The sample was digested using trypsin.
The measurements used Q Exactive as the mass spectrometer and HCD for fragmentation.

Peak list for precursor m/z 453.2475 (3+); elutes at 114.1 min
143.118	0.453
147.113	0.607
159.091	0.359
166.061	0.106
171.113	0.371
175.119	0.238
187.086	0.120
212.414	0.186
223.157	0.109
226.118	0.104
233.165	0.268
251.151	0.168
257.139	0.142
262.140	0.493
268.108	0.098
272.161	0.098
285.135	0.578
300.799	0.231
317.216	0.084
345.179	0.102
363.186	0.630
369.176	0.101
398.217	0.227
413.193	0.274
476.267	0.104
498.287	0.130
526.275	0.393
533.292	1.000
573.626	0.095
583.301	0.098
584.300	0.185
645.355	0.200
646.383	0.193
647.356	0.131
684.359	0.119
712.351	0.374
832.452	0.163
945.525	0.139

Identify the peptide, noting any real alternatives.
{"GAFHIWIGLTDK": "almost certain, 99%"}

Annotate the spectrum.
- 147.113: y1
- 262.140: y2
- 363.186: y3
- 476.267: y4
- 533.292: y5
- 646.383: y6
- 832.452: y7
- 945.525: y8
- 413.193: b4
- 526.275: b5
- 712.351: b6
- 345.179: y3-H2O
- 684.359: a6
- 143.118: int IG-CO
- 171.113: int IG
- 223.157: int HI-CO
- 251.151: int HI
- 257.139: int FH-CO
- 272.161: int GLT
- 285.135: int FH
- 398.217: int FHI
- 584.300: int FHIW
- 159.091: imm(W)